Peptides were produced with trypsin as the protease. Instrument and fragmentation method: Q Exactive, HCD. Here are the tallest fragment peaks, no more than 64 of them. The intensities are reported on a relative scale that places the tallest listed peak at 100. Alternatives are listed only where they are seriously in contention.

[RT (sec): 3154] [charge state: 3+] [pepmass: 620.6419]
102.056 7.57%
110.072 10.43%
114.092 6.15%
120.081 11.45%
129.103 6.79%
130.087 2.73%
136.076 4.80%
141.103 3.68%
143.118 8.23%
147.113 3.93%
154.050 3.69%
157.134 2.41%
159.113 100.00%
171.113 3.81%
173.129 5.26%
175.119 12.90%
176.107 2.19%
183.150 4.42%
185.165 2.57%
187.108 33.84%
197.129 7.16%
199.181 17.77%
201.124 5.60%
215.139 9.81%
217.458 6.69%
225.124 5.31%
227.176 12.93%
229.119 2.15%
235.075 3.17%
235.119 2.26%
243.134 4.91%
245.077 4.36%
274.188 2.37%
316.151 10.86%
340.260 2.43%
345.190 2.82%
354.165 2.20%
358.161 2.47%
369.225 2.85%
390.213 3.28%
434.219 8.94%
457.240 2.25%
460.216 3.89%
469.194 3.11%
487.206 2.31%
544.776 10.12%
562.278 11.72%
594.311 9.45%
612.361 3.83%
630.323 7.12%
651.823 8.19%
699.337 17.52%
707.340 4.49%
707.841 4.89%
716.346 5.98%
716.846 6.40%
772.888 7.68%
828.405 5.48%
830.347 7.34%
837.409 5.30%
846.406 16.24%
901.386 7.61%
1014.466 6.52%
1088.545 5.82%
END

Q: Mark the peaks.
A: immonium E = 102.056, immonium H = 110.072, immonium F = 120.081, a2 = 159.113, y1 = 175.119, b2 = 187.108, int. VE-CO = 201.124, int. EL-CO = 215.139, int. EL-H2O = 225.124, int. VE = 229.119, int. EL = 243.134, int. ED = 245.077, y2 = 274.188, b3 = 316.151, int. LED = 358.161, int. K[GG]F = 390.213, y3 = 434.219, int. DVK[GG] = 457.240, int. ELED = 487.206, y7++ = 544.776, y4 = 562.278, y8++ = 594.311, y9++ = 651.823, y5 = 699.337, y10-H2O++ = 707.340, y10-H2O++ M+1 = 707.841, y10++ = 716.346, y10++ M+1 = 716.846, y11++ = 772.888, y12-H2O++ = 828.405, y12++ = 837.409, y6 = 846.406, y7 = 1088.545

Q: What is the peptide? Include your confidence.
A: SVELEDVK[GG]FHQC[Carbamidomethyl]VR
Assignment confidence: confident, 99%
Alternative assignments: none

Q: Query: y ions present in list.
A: y1, y2, y3, y4, y5, y6, y7, y8, y9, y10, y11 and y12.

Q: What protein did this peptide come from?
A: AP-1 complex subunit mu-2 (AP1M2, Q9Y6Q5), residues 230 to 243 (not unique: other genes encoding it, 1).

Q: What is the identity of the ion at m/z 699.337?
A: You are looking at y5 at m/z 699.337, which corresponds to the last 5 residues (HQCVR), charge 1+.